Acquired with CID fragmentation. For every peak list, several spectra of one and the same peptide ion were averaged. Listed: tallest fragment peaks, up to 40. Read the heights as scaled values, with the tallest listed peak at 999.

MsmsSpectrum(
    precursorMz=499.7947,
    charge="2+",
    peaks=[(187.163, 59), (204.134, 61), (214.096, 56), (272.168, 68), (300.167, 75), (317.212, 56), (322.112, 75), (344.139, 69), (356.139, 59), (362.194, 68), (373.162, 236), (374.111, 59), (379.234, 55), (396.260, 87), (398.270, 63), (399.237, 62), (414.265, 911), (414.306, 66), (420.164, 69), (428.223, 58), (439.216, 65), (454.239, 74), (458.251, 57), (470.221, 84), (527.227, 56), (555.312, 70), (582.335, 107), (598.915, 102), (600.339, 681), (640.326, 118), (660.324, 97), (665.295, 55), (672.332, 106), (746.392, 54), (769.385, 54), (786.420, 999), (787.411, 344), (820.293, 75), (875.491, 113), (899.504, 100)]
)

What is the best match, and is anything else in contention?
VIWWPLGK
How sure: 0.99
Lower-ranked matches: none in contention

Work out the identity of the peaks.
{"204.13": "y2", "272.17": "IW-CO internal", "300.17": "IW internal", "317.21": "y3", "373.16": "WW internal", "396.26": "y4-H2O", "399.24": "b3", "414.27": "y4", "454.24": "WPLG internal", "600.34": "y5", "769.39": "y6-NH3", "786.42": "y6", "787.41": "y6+i", "899.50": "y7"}

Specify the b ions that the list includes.
b3.

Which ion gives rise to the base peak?
The identity of the m/z 786.420 peak is y6: the last 6 residues (WWPLGK), charge 1+.

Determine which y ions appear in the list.
y2, y3, y4, y5, y6 and y7.